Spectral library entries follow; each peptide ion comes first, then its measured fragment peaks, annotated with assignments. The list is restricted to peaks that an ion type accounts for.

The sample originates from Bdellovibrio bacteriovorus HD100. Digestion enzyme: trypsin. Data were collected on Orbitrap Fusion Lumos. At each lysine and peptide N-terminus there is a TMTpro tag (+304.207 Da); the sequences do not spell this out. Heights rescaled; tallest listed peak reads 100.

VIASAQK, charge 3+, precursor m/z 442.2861
281.680 ... 3.74 y2-NH3^2+
305.214 ... 25.07 whole tag
376.287 ... 28.34 a1
404.282 ... 100.00 b1
451.319 ... 28.69 y1
517.366 ... 21.09 b2
562.351 ... 12.56 y2-NH3
579.377 ... 9.60 y2
588.403 ... 16.00 b3
650.416 ... 2.79 y3
657.424 ... 12.89 b4-H2O
675.436 ... 8.23 b4
How sure: 99%

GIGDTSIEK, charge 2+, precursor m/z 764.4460
305.213 ... 50.00 whole tag
362.235 ... 23.59 b1
447.322 ... 17.15 a2
451.319 ... 100.00 y1
475.316 ... 32.55 b2
580.359 ... 44.19 y2
647.368 ... 97.61 b4
693.442 ... 15.85 y3
748.414 ... 18.81 b5
755.438 ... 18.36 precursor-H2O^2+
780.467 ... 31.51 y4
817.430 ... 24.07 b6-H2O
835.438 ... 29.96 b6
881.523 ... 59.30 y5
948.525 ... 49.93 b7
1053.564 ... 38.21 y7
1077.563 ... 41.47 b8
1166.646 ... 21.18 y8
How sure: 99%